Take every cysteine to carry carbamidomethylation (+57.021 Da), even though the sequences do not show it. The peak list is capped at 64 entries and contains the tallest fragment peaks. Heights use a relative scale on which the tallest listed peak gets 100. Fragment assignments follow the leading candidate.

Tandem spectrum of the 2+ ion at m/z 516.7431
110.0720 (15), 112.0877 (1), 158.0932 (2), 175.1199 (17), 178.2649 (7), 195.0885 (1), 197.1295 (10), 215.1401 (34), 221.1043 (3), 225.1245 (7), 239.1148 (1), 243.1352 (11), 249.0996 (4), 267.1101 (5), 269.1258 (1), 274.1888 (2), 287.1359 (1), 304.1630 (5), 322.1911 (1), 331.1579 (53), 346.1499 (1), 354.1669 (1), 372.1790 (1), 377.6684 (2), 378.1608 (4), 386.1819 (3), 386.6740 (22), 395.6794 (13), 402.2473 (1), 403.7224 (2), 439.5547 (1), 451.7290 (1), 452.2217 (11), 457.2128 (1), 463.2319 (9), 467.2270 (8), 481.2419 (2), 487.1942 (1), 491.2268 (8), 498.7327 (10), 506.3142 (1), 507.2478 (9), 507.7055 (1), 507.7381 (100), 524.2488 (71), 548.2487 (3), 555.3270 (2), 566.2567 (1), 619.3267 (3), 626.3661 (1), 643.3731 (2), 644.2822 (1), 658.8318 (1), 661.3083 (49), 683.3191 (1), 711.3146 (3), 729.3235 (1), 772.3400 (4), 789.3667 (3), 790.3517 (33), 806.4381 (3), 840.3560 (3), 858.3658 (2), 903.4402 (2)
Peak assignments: 110.07 imm H, 112.09 imm R-NH3, 158.09 y1-NH3, 175.12 y1, 195.09 int(HG), 215.14 a2, 225.12 b2-H2O, 239.11 int(Q(deam)H-CO), 243.14 b2, 267.11 int(Q(deam)H), 287.14 y2-NH3, 304.16 y2, 331.16 y5^2, 354.17 b3-H2O, 372.18 b3, 386.67 y6-H2O^2, 395.68 y6^2, 452.22 y7^2, 467.23 y3, 487.19 int(Q(deam)HGY), 491.23 b4-H2O, 507.74 p-H2O^2, 524.25 y4, 548.25 b5-H2O, 566.26 b5, 644.28 y5-NH3, 661.31 y5, 711.31 b6-H2O, 729.32 b6, 772.34 y6-H2O, 790.35 y6, 840.36 b7-H2O, 858.37 b7, 903.44 y7
What it could be:
1. ELQ(deam)HGYER (confidence 99%)
Formula: C44H65N13O16
Precursor mass error: +4.3 ppm
Matched intensity: 84%
Backbone bonds with an ion: 7 of 7
From protein: Hypothetical conserved protein (RHE_CH03272, Q2K550)
Protein positions: 74-81
Neutral mass: 1031.472 Da

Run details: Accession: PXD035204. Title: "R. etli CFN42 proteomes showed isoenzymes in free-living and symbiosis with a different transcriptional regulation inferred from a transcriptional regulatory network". The sample was prepared from Rhizobium etli CFN 42. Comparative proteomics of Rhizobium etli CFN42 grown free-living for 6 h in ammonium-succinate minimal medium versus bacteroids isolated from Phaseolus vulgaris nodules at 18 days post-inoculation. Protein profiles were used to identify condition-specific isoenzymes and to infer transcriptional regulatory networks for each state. Sample conditions: strain: CFN42; material: bacteroids from root nodules; setting: symbiosis with Phaseolus vulgaris; time: 18 days post-inoculation. Digestion protease: trypsin. These are HCD spectra acquired on LTQ.